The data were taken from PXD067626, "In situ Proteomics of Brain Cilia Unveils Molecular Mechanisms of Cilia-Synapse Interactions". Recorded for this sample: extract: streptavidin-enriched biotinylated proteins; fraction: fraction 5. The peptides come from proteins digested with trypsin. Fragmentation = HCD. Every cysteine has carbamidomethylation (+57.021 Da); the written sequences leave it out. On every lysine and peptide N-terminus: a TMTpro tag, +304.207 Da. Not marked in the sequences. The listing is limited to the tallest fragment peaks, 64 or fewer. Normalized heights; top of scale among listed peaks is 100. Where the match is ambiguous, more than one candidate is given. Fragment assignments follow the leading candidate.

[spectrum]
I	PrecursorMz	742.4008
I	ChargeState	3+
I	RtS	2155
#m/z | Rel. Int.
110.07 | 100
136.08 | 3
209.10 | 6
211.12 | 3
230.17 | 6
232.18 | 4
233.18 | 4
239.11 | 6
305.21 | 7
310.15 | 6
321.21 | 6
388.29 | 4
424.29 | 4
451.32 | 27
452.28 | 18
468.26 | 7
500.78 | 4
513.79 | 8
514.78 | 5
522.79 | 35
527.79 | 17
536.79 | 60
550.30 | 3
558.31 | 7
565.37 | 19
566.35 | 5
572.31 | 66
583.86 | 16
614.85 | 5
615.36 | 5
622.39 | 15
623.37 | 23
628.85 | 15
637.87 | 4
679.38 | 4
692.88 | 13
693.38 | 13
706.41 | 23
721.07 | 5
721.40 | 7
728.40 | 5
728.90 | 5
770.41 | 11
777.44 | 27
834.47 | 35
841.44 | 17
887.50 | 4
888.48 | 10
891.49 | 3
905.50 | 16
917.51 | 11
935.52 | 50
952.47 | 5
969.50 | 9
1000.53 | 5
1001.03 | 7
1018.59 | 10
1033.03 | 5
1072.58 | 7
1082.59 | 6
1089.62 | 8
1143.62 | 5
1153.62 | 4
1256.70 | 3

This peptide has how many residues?
It has 15 residues.

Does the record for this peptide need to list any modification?
Yes, list oxidation on M12.

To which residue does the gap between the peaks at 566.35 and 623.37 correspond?
Delta = 57.02; match: glycine (G) (residue mass 57.02).

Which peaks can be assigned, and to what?
y1 (451.32), y2 (566.35), y3 (623.37), y4 (770.41), y5 (841.44), y6 (969.50), y7 (1082.59), y8 (1153.62), b1 (452.28), b2 (565.37), b3 (622.39), b5 (834.47), b6 (935.52), b7 (1072.58), b7++ (536.79), b8 (1143.62), b8++ (572.31), b9 (1256.70), b9++ (628.85), b10++ (692.88), b11++ (728.40), y4-CH4SO (706.41), y5-CH4SO (777.44), y6-CH4SO (905.50), y6-NH3 (952.47), y7-CH4SO (1018.59), y8-CH4SO (1089.62), b6-H2O (917.51), b7-H2O++ (527.79), a1 (424.29), precursor-CH4SO+++ (721.07), internal HA (209.10), internal TH-CO (211.12), internal TH (239.11), internal THA (310.15), imm. H (110.07), cleaved tag (305.21), b10++ 13C (693.38), precursor-CH4SO+++ 13C (721.40), b11++ 13C (728.90)

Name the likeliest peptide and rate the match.
* FIGPDTHAIQAM[Oxidation]GDK (firm)

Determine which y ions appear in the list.
y1, y2, y3, y4, y5, y6, y7 and y8.

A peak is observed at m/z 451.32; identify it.
The signal at m/z 451.32 is annotated y1: the last residue (K), charge 1+.

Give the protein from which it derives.
Propionyl-CoA carboxylase alpha chain, mitochondrial (Pcca, Q91ZA3), residues 159 to 173.

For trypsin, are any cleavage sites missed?
None were missed.